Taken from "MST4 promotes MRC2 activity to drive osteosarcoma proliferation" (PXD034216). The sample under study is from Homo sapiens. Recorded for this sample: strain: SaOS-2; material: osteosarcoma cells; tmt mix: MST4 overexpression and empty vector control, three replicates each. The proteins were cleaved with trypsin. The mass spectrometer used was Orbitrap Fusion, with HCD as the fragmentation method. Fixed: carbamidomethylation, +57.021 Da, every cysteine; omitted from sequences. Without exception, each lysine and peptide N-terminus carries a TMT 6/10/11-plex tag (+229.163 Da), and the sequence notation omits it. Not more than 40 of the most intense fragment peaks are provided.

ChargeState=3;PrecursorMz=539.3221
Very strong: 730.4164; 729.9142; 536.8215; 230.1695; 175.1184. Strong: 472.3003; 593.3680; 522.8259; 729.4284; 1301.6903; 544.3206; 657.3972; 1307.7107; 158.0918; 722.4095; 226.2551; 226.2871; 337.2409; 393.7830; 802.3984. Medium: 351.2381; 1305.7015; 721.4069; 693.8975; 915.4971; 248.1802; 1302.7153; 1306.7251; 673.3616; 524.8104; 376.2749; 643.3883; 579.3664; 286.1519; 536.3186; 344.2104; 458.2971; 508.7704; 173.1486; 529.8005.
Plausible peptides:
1. NKIEELQQR, 0.99
Molecular formula: C64[13C]8H124N18[15N]2O21 | Monoisotopic mass: 1614.9459 Da | Error: -0.9 ppm | Backbone bonds with an ion: 8 of 8 | Protein: GRIP1-associated protein 1 (GRIPAP1, Q4V328) | Protein positions: 258-266 | Organism: Homo sapiens | Precursor neutral mass: 1614.944 Da | Order not fixed by the main ion series: none
Fragment assignments: 158.0918: y1-NH3; 175.1184: y1; 230.1695: tag ion; 286.1519: y2-NH3; 344.2104: b1; 351.2381: b2^2+; 472.3003: b4^2+; 536.8215: b5^2+; 544.3206: y4; 593.3680: b6^2+; 657.3972: b7^2+; 673.3616: y5; 729.4284: KIEE internal; 802.3984: y6; 915.4971: y7